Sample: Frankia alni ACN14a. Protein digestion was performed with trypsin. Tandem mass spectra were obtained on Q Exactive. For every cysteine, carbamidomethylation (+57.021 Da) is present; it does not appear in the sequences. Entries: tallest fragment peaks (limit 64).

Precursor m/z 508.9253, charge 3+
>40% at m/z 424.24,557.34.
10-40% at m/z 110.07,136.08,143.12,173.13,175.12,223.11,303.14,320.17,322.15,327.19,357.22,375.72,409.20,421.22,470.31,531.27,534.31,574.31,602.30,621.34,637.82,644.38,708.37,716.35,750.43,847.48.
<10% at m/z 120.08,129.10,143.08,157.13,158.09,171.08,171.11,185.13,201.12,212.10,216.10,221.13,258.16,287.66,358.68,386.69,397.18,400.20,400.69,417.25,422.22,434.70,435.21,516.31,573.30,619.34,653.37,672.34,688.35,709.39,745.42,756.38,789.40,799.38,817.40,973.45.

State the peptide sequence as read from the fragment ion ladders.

Precursor m/z 508.9253, charge 3+, neutral mass 1523.754 Da.

y fragments, read from the C-terminus, starting with one water and one proton (19.018):
y1 175.12: +156.10 = R
y2 322.15: +147.03 = M(+15.99)
y3 421.22: +99.07 = V
y4 534.31: +113.09 = L/I
y5 621.34: +87.03 = S
y6 708.37: +87.03 = S
What is left from the last y ion to MH+: 816.39 = a stretch of undetermined residues

With a proton (1.007) as the starting point, the b ladder from the N-terminus reads:
b2 320.17: +319.16 = a gap consistent with R + Y
b? 531.27: +211.10 = a gap consistent with N + P
b? 602.30: +71.03 = A
b? 716.35: +114.05 = N
b? 817.40: +101.05 = T

Partial sequence: [gap 319.16][gap 211.10]ANTSSLVM(ox)R. L is written for L/I.

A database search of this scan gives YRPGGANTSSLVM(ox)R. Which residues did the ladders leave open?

- YR: calculated 319.164, observed 319.16
- PGG: calculated 211.096, observed 211.10
Its calculated mass is 1523.751 Da, and the precursor gives 1523.754.

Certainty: 0.99
Fragment ions:
* 175.12 = y1 +R
* 322.15 = y2 +M(ox)
* 421.22 = y3 +V
* 534.31 = y4 +L
* 621.34 = y5 +S
* 708.37 = y6 +S
* 320.17 = b2 +YR
* 531.27 = b5 +PGG
* 602.30 = b6 +A
* 716.35 = b7 +N
* 358.68 = b7++
* 817.40 = b8 +T
* 409.20 = b8++
* 158.09 = y1-NH3
* 258.16 = y2-CH4SO
* 357.22 = y3-CH4SO
* 470.31 = y4-CH4SO
* 557.34 = y5-CH4SO
* 644.38 = y6-CH4SO
* 745.42 = y7-CH4SO
* 672.34 = y13-H2O++
* 303.14 = b2-NH3
* 400.20 = b3-NH3
* 799.38 = b8-H2O
* 400.69 = b8-NH3++
* 973.45 = b10-H2O
* 574.31 = a6
* 789.40 = a8
* 212.10 = internal-PGG
* 397.18 = internal-PGGAN
* 136.08 = imm. Y